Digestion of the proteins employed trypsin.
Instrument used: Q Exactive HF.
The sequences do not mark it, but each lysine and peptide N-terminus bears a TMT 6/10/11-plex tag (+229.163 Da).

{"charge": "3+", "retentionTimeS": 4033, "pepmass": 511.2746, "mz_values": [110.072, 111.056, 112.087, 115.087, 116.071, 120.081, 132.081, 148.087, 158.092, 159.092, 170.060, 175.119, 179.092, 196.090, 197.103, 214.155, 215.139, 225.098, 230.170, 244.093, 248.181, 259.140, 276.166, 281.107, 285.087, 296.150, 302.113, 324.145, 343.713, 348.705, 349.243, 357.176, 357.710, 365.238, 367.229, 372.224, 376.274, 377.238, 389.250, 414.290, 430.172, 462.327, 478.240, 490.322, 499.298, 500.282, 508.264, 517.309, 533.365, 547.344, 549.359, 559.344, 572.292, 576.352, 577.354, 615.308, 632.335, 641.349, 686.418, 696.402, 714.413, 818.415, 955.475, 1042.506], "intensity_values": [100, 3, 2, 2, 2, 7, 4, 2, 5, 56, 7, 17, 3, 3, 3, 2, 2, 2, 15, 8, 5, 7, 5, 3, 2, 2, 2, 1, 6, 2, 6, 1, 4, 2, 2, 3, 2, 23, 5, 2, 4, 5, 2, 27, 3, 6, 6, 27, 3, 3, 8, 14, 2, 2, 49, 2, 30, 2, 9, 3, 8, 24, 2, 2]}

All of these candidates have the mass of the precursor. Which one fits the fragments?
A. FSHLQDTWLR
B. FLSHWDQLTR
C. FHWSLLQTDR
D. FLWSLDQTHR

B. b and y ions matched to peaks: 5 for A, 16 for B, 3 for C and 4 for D.

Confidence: 99%
Explained peaks: imm(H) at 110.07, imm(R-NH3) at 112.09, imm(F) at 120.08, y1-NH3 at 158.09, imm(W) at 159.09, y1 at 175.12, internal-SH-CO at 197.10, internal-LT at 215.14, internal-SH at 225.10, intact tag at 230.17, internal-DQ at 244.09, y2-NH3 at 259.14, y2 at 276.17, internal-HW-CO at 296.15, internal-WD at 302.11, internal-HW at 324.15, b4-H2O^2 at 348.71, a1 at 349.24, internal-DQL at 357.18, b4^2 at 357.71, y3-NH3 at 372.22, b1 at 377.24, y3 at 389.25, internal-WDQ at 430.17, a2 at 462.33, y7^2 at 478.24, b2 at 490.32, y4-H2O at 499.30, y4-NH3 at 500.28, b6^2 at 508.26, y4 at 517.31, a3 at 549.36, b3-H2O at 559.34, b7^2 at 572.29, b3 at 577.35, y5-NH3 at 615.31, y5 at 632.34, a4 at 686.42, b4-H2O at 696.40, b4 at 714.41, y6 at 818.42, y7 at 955.48, y8 at 1042.51